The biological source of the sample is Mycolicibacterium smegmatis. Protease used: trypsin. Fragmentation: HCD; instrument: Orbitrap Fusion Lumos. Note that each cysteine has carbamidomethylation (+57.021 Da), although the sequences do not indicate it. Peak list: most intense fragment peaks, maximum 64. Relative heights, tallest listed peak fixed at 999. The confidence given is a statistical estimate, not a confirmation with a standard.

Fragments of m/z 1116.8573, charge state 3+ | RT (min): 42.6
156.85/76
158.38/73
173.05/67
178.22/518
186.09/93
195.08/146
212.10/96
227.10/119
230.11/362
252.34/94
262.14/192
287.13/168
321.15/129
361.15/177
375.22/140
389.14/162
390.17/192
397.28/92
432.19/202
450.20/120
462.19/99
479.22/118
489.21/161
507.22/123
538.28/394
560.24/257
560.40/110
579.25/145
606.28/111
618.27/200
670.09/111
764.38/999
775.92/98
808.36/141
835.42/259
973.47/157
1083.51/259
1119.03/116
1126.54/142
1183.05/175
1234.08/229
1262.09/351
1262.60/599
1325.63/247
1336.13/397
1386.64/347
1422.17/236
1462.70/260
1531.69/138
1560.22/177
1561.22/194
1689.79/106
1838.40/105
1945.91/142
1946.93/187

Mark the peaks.
186.09 (int QG), 212.10 (b2-H2O), 227.10 (int PE), 230.11 (b2), 262.14 (y2), 287.13 (b3), 375.22 (y3), 390.17 (int PEY), 479.22 (a5), 489.21 (b5-H2O), 507.22 (b5), 538.28 (y4), 560.24 (b6-H2O), 618.27 (int PEYLD), 764.38 (y6), 808.36 (b8-H2O), 835.42 (y7), 973.47 (y17(2+)), 1083.51 (y19(2+)), 1119.03 (y20(2+)), 1126.54 (y9), 1183.05 (y22(2+)), 1262.09 (y24(2+)), 1262.60 (y24(2+) iso1), 1325.63 (y11), 1462.70 (y12), 1560.22 (y30(2+)), 1945.91 (y17), 1946.93 (y17 iso1)

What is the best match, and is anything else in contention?
- TQGGYATFGTGAAGYGAQQVHAQQYAPEYLDK, 98%

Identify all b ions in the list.
b2, b3 and b5.